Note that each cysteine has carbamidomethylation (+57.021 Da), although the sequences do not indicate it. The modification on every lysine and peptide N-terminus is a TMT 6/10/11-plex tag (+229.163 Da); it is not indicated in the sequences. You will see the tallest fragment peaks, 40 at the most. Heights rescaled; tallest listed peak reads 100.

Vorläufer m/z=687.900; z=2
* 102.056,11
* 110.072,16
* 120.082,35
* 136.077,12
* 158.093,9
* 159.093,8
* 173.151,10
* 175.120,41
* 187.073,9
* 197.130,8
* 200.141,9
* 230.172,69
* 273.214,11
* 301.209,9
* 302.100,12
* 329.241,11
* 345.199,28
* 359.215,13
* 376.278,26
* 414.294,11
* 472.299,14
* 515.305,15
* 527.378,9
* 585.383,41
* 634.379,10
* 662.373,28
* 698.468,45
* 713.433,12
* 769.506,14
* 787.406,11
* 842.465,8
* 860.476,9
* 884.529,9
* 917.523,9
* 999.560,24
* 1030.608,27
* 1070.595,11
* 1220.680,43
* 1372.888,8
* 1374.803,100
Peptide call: DLGFPTLNLR, 0.99
Modifications: only the fixed ones | Chemical formula: C60[13C]4H104N15[15N]O17 | Monoisotopic mass: 1373.7870 Da | Cleavages seen: 6 of 9 | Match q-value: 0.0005 | Precursor neutral mass: 1373.785 Da | Order not fixed by the main ion series: P5-T6, L7-L9
Assignments: 175.120 (y1) | 713.433 (y6) | 917.523 (y8) | 1030.608 (y9) | 345.199 (b1) | 515.305 (b3) | 662.373 (b4) | 860.476 (b6) | 158.093 (y1-NH3) | 842.465 (b6-H2O) | 634.379 (a4) | 1374.803 (parent) | 120.082 (immonium F) | 230.172 (whole tag)

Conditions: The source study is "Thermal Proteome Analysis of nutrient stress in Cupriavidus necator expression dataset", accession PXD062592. Sampled organism(s): Cupriavidus necator H16. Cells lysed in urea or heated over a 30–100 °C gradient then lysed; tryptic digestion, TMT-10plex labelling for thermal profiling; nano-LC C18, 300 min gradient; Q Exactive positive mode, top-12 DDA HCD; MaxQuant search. The peptides come from proteins digested with trypsin. Acquired on Q Exactive. Fragments with a clear isotope pattern were recalculated as singly charged ions.